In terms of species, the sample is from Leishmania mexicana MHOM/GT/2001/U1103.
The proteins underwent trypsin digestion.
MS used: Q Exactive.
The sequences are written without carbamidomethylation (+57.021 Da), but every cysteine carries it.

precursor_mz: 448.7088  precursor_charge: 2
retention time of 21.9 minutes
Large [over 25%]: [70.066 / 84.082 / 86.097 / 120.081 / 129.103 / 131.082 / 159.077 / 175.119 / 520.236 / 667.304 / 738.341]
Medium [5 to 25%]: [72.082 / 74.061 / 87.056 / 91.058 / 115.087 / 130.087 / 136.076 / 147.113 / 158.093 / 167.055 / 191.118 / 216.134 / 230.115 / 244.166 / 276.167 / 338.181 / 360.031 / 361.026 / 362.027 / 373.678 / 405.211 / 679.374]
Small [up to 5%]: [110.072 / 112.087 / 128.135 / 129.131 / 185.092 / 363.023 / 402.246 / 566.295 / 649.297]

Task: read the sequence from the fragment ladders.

The neutral mass calculated from the precursor m/z 448.7088 and charge 2+ is 895.403 Da.

y-ion ladder, read starting at the C-terminus, from H2O plus a proton (19.018):
y1 175.119: +156.101 = R
y2 276.167: +101.048 = T
y3 405.211: +129.044 = E
y4 520.236: +115.025 = D
y5 667.304: +147.068 = F
y6 738.341: +71.037 = A
Interval from the last y ion to the full peptide (MH+): 158.07 = a gap consistent with A + S, or G + T

Starting from a proton (1.007), the b series reads from the N-terminus:
b2 159.077: +158.070 = a gap consistent with A + S, or G + T
b3 230.115: +71.038 = A

Together the steps give {158.070}AFDETR, with each open stretch written as its mass.

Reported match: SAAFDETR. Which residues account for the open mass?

158.070 Da is SA, whose residues add up to 158.069.
Calculated mass 895.404 Da; observed 895.403 Da.

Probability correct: 99%
Assigned peaks: 74.061 immonium T, 112.087 immonium R-NH3, 120.081 immonium F, 131.082 a2, 158.093 y1-NH3, 159.077 b2, 175.119 y1, 230.115 b3, 276.167 y2, 405.211 y3, 520.236 y4, 649.297 y5-H2O, 667.304 y5, 738.341 y6